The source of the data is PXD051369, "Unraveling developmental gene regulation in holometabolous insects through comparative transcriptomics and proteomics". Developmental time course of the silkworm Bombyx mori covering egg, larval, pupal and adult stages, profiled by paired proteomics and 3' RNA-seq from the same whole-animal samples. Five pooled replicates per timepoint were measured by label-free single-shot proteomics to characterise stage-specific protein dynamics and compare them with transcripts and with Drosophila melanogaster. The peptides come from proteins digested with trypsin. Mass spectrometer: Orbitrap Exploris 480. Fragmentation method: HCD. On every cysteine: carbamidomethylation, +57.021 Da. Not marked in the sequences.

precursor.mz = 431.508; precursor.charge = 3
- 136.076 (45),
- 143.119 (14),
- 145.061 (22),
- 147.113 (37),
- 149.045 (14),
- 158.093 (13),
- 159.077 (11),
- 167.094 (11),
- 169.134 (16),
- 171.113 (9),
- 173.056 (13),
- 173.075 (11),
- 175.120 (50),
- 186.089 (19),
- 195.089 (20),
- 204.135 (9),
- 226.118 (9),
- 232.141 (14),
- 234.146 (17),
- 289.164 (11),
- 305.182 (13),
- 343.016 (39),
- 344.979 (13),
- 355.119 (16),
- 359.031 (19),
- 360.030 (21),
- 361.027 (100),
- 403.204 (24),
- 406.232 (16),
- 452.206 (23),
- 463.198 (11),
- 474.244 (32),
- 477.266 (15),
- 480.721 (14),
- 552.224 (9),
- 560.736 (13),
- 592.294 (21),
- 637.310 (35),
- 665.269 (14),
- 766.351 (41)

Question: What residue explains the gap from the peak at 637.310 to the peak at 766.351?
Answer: Here the gap is 129.041, a match for glutamate (E) with its residue mass of 129.043.

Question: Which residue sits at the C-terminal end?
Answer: Residue: arginine (R).

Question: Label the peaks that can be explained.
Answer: [(175.120, "y1 +R"), (289.164, "y2 +N"), (403.204, "y3 +N"), (474.244, "y4 +A"), (637.310, "y5 +Y"), (766.351, "y6 +E"), (452.206, "y7(2+) +H"), (480.721, "y8(2+) +G"), (560.736, "y9(2+) +C"), (173.056, "b2 +GD"), (158.093, "y1-17"), (552.224, "y9-17(2+)"), (145.061, "a2"), (167.094, "internal GH-28"), (186.089, "internal AN"), (195.089, "internal GH"), (355.119, "internal CGH"), (463.198, "internal YANN"), (136.076, "Imm-Y")]

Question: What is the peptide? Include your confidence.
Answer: GDCGHEYANNR 99%

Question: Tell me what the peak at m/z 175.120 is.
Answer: It is y1 at m/z 175.120: the last residue (R), charge 1+.